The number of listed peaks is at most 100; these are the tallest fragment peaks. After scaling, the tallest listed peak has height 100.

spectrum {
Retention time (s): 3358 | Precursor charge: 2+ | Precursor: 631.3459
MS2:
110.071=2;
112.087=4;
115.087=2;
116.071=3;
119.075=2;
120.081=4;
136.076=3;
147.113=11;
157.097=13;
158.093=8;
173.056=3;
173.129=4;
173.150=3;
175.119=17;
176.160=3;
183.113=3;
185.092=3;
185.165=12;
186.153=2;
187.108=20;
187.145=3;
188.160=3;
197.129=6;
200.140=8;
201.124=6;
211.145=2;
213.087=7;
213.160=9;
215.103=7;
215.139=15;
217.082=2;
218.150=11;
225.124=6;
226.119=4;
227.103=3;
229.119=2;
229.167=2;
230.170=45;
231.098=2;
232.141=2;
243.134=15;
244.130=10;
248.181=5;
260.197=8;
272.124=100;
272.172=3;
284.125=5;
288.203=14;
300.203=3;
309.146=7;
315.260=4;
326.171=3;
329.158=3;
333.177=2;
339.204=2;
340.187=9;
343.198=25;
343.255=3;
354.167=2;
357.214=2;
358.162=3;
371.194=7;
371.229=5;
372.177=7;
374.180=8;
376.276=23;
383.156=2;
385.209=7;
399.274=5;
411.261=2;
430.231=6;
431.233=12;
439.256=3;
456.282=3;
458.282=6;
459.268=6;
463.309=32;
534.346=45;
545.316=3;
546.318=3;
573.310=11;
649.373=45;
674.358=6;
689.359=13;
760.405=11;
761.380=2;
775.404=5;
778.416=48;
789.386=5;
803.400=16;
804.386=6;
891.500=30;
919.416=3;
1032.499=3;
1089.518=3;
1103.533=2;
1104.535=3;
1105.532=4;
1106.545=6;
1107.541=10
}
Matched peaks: y1 +K(tmt) at 376.276, y2 +S at 463.309, y3 +A at 534.346, y4 +D at 649.373, y5 +E at 778.416, y6 +L at 891.500, b2 +VG at 157.097, b3 +D at 272.124, b4 +V at 371.194, y5-H2O at 760.405, a3 at 244.130, a4 at 343.198, internal GD at 173.056, internal VL-CO at 185.165, internal DV-CO at 187.108, internal VL at 213.160, internal DV at 215.103, internal LE-CO at 215.139, internal LE-H2O at 225.124, internal LE at 243.134, internal LED at 358.162, internal GDVL at 385.209, cleaved tag at 230.170
Proposed sequence: VGDVLEDASK(tmt) (99%)
Modified residues: a TMT 6/10/11-plex tag on K10; Elemental formula: C51[13C]4H93N12[15N]O20; Theoretical neutral mass: 1260.6764 Da; Intensity explained: 58%; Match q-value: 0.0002; Stretches of unproven order: V1-G2

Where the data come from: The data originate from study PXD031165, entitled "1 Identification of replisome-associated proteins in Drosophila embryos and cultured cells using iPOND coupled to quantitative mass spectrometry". The origin of the sample is Drosophila melanogaster. The sample: extract: iPOND streptavidin pull-down of EdU-labelled nascent chromatin; multiplexed conditions: EdU pulse and thymidine chase replicates. Proteins were proteolysed with trypsin. Peptide fragmentation: HCD.